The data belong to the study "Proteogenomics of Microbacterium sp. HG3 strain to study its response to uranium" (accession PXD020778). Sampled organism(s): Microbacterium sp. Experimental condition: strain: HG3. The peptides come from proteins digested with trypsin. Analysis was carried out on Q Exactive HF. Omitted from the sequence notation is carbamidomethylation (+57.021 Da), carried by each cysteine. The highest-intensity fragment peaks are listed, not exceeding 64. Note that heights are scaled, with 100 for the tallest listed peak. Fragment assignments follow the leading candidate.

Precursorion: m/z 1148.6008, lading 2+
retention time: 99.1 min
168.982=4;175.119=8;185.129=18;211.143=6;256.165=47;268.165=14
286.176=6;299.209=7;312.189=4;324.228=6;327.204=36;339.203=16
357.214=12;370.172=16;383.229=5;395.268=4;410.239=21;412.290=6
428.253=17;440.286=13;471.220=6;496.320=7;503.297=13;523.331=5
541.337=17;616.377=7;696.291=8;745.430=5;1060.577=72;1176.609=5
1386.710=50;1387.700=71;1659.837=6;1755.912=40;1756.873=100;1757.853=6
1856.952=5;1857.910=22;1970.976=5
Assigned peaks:
y1 +R	175.12
y4 +SQL	503.30
y5 +L	616.38
y6 +E	745.43
y9 +PFA	1060.58
y12 +PND	1386.71
b2 +AL	185.13
b3 +A	256.17
b4 +A	327.20
b5 +L	440.29
b6 +T	541.34
b6-H2O	523.33
a4	299.21
a5	412.29
ALT-H2O internal	268.17
ALT internal	286.18
AALT internal	357.21
PSGQ internal	370.17
ALTP internal	383.23
Peptide matches:
  ALAALTPSGQPNDPFAELSQLR | 0.99
Modified residues: none
Precursor mass error: +0.5 ppm
Matched intensity: 50%
Bond coverage: 11 of 21
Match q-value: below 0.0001
From protein: Uncharacterized protein (NMQ05_11275, A0ACD4B225)
Residues: 267-288